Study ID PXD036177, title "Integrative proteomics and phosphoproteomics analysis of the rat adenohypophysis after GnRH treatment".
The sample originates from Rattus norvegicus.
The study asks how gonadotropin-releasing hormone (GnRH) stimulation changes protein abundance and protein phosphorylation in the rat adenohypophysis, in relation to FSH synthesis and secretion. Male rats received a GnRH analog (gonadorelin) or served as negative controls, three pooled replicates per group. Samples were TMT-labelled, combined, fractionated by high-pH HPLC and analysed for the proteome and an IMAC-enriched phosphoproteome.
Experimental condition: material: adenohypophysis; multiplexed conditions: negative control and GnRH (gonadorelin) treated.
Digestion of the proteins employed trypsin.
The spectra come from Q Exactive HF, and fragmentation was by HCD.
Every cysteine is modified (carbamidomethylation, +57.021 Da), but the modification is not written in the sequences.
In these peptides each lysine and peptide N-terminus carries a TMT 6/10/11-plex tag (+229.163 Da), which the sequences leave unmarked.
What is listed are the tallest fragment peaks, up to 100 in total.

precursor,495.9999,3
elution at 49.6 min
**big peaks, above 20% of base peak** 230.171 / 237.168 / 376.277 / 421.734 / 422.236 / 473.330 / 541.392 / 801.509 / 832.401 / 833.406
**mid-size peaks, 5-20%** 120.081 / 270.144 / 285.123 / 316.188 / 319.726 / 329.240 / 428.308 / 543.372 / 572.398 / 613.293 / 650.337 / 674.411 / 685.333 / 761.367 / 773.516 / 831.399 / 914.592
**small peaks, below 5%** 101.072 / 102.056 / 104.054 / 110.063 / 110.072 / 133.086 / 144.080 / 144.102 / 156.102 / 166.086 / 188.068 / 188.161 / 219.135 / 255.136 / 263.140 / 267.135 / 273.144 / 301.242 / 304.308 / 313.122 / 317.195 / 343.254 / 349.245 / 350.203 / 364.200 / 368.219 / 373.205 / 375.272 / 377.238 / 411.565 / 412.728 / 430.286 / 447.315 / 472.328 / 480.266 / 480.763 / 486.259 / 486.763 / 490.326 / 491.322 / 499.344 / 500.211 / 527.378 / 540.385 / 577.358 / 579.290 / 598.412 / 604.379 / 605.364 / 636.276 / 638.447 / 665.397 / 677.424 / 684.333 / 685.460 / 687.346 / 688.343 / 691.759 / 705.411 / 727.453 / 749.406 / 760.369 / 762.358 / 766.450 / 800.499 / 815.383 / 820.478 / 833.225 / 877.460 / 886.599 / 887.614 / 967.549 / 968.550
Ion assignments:
y(1) +K	376.277
y(2) +P	473.330
y(2)^2	237.168
y(3) +V	572.398
b(1) +V	329.240
b(2) +V	428.308
b(3) +L	541.392
b(4) +P	638.447
b(5) +Y	801.509
b(6) +L	914.592
a(1)	301.242
a(5)	773.516
a(6)	886.599
prec-17^3	490.326
cleaved tag	230.171
Candidate: VVLPYLVPK (very high, 99%)
Modified residues: only the fixed ones; Theoretical neutral mass: 1484.9736 Da; Precursor error: +2.9 ppm; Explained intensity: 41%; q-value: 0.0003; Observed mass: 1484.978 Da